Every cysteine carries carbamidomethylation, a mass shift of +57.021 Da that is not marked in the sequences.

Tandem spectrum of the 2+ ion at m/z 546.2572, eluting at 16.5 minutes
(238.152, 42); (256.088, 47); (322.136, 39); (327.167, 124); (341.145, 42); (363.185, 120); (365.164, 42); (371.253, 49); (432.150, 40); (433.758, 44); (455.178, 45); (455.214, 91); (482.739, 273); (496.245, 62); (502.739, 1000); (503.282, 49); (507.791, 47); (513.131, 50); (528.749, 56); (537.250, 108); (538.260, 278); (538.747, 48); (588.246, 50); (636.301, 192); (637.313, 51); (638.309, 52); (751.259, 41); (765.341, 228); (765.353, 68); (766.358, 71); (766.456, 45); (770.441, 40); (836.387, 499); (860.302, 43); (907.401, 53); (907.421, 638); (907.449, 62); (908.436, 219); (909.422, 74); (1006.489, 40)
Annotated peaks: 363.185 is y3, 636.301 is y5, 765.341 is y6, 836.387 is y7, 907.421 is y8, 502.739 is y9²⁺, 327.167 is b4, 537.250 is p-H2O²⁺
Assignment: SPAAECLSEK, 99%
Modifications: only the fixed ones | Molecular formula: C44H74N12O18S | Mass error: +3.1 ppm | Bond coverage: 6 of 9 | Protein: Heat shock protein 75 kDa, mitochondrial (TRAP1, Q12931) | Organism: Homo sapiens | Precursor neutral mass: 1090.500 Da

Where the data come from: Species sampled: Homo sapiens. Recorded for this sample: strain: HEK293T; material: cell lysate; extract: TiO2 phosphopeptide enrichment. Protein digestion was performed with trypsin.